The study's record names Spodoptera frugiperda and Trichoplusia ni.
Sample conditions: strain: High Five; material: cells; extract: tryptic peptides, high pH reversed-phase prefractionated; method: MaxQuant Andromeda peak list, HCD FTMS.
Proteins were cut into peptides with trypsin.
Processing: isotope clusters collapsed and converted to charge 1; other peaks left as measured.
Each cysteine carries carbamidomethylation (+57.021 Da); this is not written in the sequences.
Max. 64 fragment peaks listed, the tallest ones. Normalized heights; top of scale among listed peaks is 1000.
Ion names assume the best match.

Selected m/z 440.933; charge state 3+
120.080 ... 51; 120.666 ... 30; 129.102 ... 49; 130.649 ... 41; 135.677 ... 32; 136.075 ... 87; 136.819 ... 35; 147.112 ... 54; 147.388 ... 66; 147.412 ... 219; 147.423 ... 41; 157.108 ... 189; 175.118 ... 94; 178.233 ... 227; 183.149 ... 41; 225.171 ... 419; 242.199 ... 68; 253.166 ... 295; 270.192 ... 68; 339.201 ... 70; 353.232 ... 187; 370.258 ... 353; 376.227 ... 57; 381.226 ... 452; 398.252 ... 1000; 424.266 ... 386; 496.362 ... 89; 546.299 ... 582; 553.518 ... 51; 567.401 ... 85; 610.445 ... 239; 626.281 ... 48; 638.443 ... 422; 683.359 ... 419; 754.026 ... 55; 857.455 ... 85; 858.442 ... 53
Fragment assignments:
| m/z | ion |
|---|---|
| 175.12 | y_1+ +R |
| 546.30 | y_5+ |
| 683.36 | y_6+ +H |
| 270.19 | b_2+ +RI |
| 496.36 | b_4+ +II |
| 567.40 | b_5+ +A |
| 638.44 | b_6+ +A |
| 157.11 | y_1-H2O+ |
| 253.17 | b_2-NH3+ |
| 242.20 | a_2+ |
| 610.45 | a_6+ |
Proposed peptide: RIIIAAHGNSLR
Confidence: 50%
Runners-up: RILIAAHGNSLR (confidence 50%)
Leucine and isoleucine cannot be told apart here.